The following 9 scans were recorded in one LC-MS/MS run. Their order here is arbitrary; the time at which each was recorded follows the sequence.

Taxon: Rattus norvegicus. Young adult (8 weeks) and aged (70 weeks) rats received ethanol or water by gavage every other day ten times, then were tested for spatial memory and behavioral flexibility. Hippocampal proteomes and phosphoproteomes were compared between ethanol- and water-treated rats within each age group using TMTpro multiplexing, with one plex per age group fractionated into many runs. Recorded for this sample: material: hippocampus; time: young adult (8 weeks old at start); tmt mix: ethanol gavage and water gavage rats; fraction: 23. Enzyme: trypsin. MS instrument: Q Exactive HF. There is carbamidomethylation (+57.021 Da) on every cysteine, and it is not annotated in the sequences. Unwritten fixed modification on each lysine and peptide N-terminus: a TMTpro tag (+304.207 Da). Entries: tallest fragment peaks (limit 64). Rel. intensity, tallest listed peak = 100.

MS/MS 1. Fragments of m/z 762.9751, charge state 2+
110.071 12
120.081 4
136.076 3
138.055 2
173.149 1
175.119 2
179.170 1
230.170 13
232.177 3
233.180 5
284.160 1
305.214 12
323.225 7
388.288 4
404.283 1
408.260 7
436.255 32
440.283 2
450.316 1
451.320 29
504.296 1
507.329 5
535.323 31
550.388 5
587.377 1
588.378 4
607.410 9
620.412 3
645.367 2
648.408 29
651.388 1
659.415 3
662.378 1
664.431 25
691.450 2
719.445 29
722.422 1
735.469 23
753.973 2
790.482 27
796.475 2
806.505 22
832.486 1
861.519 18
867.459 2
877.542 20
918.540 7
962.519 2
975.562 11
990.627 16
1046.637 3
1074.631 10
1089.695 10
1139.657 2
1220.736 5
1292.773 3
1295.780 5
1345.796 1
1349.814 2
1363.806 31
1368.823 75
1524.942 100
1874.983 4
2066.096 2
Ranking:
1. MVLAAAGGVK, probability 99%
Peak labels: 305.214 = cleaved tag; 408.260 = a1; 436.255 = b1; 451.320 = y1; 507.329 = a2; 535.323 = b2; 550.388 = y2; 607.410 = y3; 620.412 = a3; 648.408 = b3; 664.431 = y4; 691.450 = a4; 719.445 = b4; 735.469 = y5; 753.973 = parent-H2O++; 790.482 = b5; 806.505 = y6; 861.519 = b6; 877.542 = y7; 918.540 = b7; 975.562 = b8; 990.627 = y8; 1046.637 = a9; 1074.631 = b9; 1089.695 = y9; 1524.942 = parent
RT (min): 65.5

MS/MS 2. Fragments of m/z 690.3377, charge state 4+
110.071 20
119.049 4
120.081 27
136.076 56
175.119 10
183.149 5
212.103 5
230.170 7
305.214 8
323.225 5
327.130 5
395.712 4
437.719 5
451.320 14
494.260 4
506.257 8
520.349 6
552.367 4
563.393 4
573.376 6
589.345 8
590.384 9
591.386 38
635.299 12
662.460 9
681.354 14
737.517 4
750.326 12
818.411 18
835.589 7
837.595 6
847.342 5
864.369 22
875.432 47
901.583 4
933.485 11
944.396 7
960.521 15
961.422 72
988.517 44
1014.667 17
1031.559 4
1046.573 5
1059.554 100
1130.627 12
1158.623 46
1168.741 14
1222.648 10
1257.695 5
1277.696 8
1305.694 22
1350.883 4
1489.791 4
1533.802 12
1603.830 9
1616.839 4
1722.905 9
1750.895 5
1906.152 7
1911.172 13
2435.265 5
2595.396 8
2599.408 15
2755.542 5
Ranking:
1. DNFHGLAVFLDTYPNDETTER, probability 99%
Peak labels: 110.071 = immonium H; 120.081 = immonium F; 136.076 = immonium Y; 175.119 = y1; 212.103 = internal-PN; 305.214 = cleaved tag; 327.130 = internal-PND; 506.257 = y4; 635.299 = y5; 681.354 = b3; 750.326 = y6; 818.411 = b4; 847.342 = y7-NH3; 864.369 = y7; 875.432 = b5; 944.396 = y8-NH3; 960.521 = a6; 961.422 = y8; 988.517 = b6; 1031.559 = a7; 1059.554 = b7; 1130.627 = a8; 1158.623 = b8; 1277.696 = a9; 1305.694 = b9; 1533.802 = b11; 1616.839 = b12-H2O
RT (min): 82.1

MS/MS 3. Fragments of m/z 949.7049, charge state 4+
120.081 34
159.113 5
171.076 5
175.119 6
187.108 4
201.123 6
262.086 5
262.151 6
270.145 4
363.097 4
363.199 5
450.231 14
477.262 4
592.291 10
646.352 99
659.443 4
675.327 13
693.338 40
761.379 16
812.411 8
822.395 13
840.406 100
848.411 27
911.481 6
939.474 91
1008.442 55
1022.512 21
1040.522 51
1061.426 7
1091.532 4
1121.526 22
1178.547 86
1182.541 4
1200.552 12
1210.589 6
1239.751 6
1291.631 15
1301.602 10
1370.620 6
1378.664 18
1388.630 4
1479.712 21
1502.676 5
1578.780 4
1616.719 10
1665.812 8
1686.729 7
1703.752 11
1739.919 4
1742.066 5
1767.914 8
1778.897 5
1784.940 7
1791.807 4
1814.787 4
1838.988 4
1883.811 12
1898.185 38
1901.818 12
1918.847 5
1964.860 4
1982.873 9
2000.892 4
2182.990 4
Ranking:
1. GDDTFVTCTSNNSQSVLSVTSLGLCSDPVSTSR, probability 99%
Peak labels: 120.081 = immonium F; 159.113 = internal-SV-CO; 175.119 = y1; 187.108 = internal-SV; 201.123 = internal-VT; 262.086 = internal-TC; 262.151 = y2; 363.097 = internal-CSD; 363.199 = y3; 450.231 = y4; 477.262 = b2; 592.291 = b3; 646.352 = y6; 675.327 = b4-H2O; 693.338 = b4; 761.379 = y7; 812.411 = a5; 822.395 = b5-H2O; 840.406 = b5; 848.411 = y8; 911.481 = a6; 939.474 = b6; 1008.442 = y9; 1022.512 = b7-H2O; 1040.522 = b7; 1121.526 = y10; 1178.547 = y11; 1182.541 = b8-H2O; 1200.552 = b8; 1291.631 = y12; 1301.602 = b9; 1370.620 = b10-H2O; 1378.664 = y13; 1388.630 = b10; 1479.712 = y14; 1502.676 = b11; 1578.780 = y15; 1616.719 = b12; 1665.812 = y16; 1686.729 = b13-NH3; 1703.752 = b13; 1778.897 = y17; 1814.787 = b14-NH3; 1901.818 = b15-NH3; 1918.847 = b15; 2000.892 = b16-NH3
RT (min): 89.9

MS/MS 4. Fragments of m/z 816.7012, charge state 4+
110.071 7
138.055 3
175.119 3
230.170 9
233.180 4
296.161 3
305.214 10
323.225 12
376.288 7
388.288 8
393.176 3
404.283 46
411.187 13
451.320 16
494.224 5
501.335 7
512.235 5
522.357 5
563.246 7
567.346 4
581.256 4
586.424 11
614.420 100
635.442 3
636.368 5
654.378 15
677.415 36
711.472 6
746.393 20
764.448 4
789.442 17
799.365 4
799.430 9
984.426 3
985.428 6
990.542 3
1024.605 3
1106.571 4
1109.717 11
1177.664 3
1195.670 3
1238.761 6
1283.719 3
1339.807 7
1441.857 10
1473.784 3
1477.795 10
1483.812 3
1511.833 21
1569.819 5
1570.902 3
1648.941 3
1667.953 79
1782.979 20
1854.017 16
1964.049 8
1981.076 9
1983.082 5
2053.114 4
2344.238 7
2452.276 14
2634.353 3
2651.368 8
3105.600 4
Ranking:
1. VPLPPTDTSAQADPETTEKPEK, probability 99%
Peak labels: 296.161 = internal-PPT; 305.214 = cleaved tag; 376.288 = a1; 404.283 = b1; 411.187 = internal-PPTD; 451.320 = y1; 501.335 = b2; 512.235 = internal-PPTDT; 586.424 = a3; 614.420 = b3; 677.415 = y3; 711.472 = b4; 764.448 = internal-TTEK; 990.542 = internal-PETTEK; 1024.605 = b7; 1109.717 = y4; 1238.761 = y5; 1283.719 = b10; 1339.807 = y6; 1648.941 = y9-H2O; 1964.049 = y12-NH3; 1981.076 = y12
RT (min): 60.8

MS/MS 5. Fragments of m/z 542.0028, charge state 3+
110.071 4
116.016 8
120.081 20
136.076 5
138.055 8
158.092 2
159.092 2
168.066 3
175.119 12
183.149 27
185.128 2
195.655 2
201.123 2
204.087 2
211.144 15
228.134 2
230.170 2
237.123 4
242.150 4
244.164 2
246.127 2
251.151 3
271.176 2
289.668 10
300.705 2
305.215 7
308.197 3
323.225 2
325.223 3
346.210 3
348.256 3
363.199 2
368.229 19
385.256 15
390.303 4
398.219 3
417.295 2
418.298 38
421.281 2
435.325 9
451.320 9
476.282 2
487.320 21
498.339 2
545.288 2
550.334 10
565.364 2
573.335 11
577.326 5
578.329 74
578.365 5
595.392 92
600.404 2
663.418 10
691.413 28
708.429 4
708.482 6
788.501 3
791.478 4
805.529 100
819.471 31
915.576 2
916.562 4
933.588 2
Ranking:
1. LCLQPLPLPLR, probability 99%
Peak labels: 158.092 = y1-NH3; 175.119 = y1; 183.149 = internal-PL-CO; 211.144 = internal-PL; 242.150 = internal-LQ; 271.176 = y2-NH3; 305.215 = cleaved tag; 308.197 = internal-PLP; 368.229 = y3-NH3; 385.256 = y3; 390.303 = a1; 418.298 = b1; 421.281 = internal-PLPL; 498.339 = y4; 550.334 = a2; 578.329 = b2; 578.365 = y5-NH3; 595.392 = y5; 663.418 = a3; 691.413 = b3; 708.482 = y6; 788.501 = y7-NH3; 791.478 = a4; 805.529 = y7; 819.471 = b4; 916.562 = y8-NH3; 933.588 = y8
RT (min): 93.2

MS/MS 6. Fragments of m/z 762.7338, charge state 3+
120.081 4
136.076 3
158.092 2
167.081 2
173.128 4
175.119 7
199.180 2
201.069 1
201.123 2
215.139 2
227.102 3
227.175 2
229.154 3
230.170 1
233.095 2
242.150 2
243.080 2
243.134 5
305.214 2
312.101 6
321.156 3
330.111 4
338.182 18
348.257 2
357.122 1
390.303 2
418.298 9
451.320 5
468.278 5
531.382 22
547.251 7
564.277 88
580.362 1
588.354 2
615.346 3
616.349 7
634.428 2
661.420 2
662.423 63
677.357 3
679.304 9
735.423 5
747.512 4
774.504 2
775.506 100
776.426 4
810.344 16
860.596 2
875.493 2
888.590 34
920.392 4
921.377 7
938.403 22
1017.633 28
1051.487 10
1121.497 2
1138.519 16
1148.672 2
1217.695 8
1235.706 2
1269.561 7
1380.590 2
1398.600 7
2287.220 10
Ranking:
1. LLMLIEMSLQMDPEYR, probability 99%
Peak labels: 136.076 = immonium Y; 158.092 = y1-NH3; 173.128 = internal-SL-CO; 175.119 = y1; 199.180 = internal-LI-CO; 201.123 = internal-SL; 215.139 = internal-IE-CO; 227.102 = internal-PE; 227.175 = internal-LI; 242.150 = internal-LQ; 243.134 = internal-IE; 305.214 = cleaved tag; 321.156 = y2-NH3; 338.182 = y2; 390.303 = a1; 418.298 = b1; 531.382 = b2; 547.251 = y4-NH3; 564.277 = y4; 634.428 = a3; 662.423 = b3; 679.304 = y5; 747.512 = a4; 775.506 = b4; 810.344 = y6; 860.596 = a5; 888.590 = b5; 920.392 = y7-H2O; 921.377 = y7-NH3; 938.403 = y7; 1017.633 = b6; 1051.487 = y8; 1121.497 = y9-NH3; 1138.519 = y9; 1148.672 = b7; 1217.695 = b8-H2O; 1235.706 = b8; 1269.561 = y10; 1380.590 = y11-H2O; 1398.600 = y11
RT (min): 106.8

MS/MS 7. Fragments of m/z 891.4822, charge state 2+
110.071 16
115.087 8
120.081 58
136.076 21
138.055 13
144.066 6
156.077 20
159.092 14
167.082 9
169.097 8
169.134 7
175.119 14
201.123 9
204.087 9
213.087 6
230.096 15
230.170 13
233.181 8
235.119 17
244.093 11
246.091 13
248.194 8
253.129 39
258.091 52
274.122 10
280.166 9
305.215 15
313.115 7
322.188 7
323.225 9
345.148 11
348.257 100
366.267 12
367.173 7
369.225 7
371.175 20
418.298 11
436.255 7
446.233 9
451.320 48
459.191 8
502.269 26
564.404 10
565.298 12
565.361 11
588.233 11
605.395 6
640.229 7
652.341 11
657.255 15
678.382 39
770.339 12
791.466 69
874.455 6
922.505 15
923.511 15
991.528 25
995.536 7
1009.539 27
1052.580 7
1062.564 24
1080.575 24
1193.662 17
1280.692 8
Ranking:
1. MELLMSALSPCLL, probability 99%
Peak labels: 305.215 = cleaved tag; 371.175 = internal-PCL; 436.255 = b1; 502.269 = y4; 565.298 = b2; 678.382 = b3; 791.466 = b4; 922.505 = b5; 923.511 = b5 isotope; 991.528 = b6-H2O; 1009.539 = b6; 1052.580 = a7; 1062.564 = b7-H2O; 1080.575 = b7; 1193.662 = b8; 1280.692 = b9
RT (min): 108.0

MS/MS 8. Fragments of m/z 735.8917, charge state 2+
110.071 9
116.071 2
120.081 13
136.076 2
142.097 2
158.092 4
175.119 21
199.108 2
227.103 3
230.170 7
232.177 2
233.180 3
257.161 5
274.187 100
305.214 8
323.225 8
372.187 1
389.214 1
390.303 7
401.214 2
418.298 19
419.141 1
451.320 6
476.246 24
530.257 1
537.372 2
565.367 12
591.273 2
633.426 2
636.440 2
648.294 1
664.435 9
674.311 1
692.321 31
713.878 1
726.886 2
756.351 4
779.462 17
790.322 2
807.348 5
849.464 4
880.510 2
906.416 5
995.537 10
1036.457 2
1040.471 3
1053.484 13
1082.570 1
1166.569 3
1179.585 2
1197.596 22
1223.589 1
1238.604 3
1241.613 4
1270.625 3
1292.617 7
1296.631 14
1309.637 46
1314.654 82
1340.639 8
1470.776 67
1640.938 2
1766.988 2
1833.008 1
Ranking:
1. LFVDTDSDVR, probability 99%
Peak labels: 120.081 = immonium F; 158.092 = y1-NH3; 175.119 = y1; 257.161 = y2-NH3; 274.187 = y2; 305.214 = cleaved tag; 372.187 = y3-NH3; 389.214 = y3; 390.303 = a1; 418.298 = b1; 419.141 = internal-DTDS; 476.246 = y4; 537.372 = a2; 565.367 = b2; 591.273 = y5; 636.440 = a3; 664.435 = b3; 674.311 = y6-H2O; 692.321 = y6; 726.886 = parent-H2O++; 779.462 = b4; 790.322 = y7-NH3; 807.348 = y7; 880.510 = b5; 906.416 = y8; 995.537 = b6; 1036.457 = y9-NH3; 1053.484 = y9; 1082.570 = b7; 1179.585 = b8-H2O; 1197.596 = b8; 1470.776 = parent
RT (min): 63.4

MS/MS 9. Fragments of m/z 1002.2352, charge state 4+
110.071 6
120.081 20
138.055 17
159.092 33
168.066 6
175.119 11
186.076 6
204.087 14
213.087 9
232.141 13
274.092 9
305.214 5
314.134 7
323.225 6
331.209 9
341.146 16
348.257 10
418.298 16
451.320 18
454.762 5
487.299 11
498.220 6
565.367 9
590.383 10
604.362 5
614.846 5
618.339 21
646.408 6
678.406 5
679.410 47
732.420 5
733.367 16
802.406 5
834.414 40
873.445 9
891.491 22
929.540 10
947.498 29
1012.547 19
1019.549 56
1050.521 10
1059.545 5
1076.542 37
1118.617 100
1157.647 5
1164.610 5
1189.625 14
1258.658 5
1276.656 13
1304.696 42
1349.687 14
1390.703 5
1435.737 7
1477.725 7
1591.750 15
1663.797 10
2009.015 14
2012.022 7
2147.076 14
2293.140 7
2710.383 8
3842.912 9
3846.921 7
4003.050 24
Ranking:
1. IFNPDQVWMTETIGDSGFADSNSLEITDMGVVGR, probability 99%
Peak labels: 120.081 = immonium F; 159.092 = immonium W; 175.119 = y1; 213.087 = internal-PD; 232.141 = y2; 305.214 = cleaved tag; 331.209 = y3; 341.146 = internal-PDQ; 418.298 = b1; 487.299 = y5; 565.367 = b2; 618.339 = y6; 679.410 = b3; 733.367 = y7; 834.414 = y8; 891.491 = b5; 947.498 = y9; 1019.549 = b6; 1076.542 = y10; 1118.617 = b7; 1189.625 = y11; 1258.658 = y12-H2O; 1276.656 = y12; 1304.696 = b8; 1390.703 = y13; 1435.737 = b9; 1477.725 = y14; 1663.797 = y16
RT (min): 105.2